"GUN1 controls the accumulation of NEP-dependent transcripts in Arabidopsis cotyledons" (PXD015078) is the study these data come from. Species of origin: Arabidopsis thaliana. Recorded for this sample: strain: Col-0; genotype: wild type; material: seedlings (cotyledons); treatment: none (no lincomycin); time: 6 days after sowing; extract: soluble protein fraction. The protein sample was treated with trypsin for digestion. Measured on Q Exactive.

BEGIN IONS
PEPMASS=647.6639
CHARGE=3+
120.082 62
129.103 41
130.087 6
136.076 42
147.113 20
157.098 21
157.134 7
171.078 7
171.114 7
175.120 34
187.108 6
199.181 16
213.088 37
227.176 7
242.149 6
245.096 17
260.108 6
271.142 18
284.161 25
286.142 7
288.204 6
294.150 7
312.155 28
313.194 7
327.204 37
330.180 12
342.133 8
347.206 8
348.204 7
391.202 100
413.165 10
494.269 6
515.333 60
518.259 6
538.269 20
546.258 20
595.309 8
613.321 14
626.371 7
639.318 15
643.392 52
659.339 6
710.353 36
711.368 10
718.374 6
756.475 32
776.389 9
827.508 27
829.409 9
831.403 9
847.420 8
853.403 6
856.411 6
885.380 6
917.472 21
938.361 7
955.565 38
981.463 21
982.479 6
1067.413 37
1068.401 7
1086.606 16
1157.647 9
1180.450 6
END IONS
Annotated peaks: y1+ +K 147.113, y2+ +M[Oxidation] 294.150, y3+ +P 391.202, y4+ +F 538.269, y5+ +T 639.318, y6+ +A 710.353, y9+ +GDV 981.463, b6+ 613.321, b7+ +Y 776.389, b8+ +A 847.420, y1-H2O+ 129.103, y1-NH3+ 130.087, y3-CH4SO+ 327.204, y9-CH4SO+ 917.472, b2-H2O+ 171.078, b3-H2O+ 284.161, b6-H2O+ 595.309, b8-H2O+ 829.409, int. AIG 242.149, int. IGD 286.142, int. PDV 312.155, int. PDVYA 546.258, int. PDVYAI 659.339, imm(F) 120.082, imm(Y) 136.076
Interpretation: TSLPDVYAIGDVATFPM[Oxidation]K
P(correct): 0.99
Matched intensity: 49%
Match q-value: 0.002
Measured neutral mass: 1939.970 Da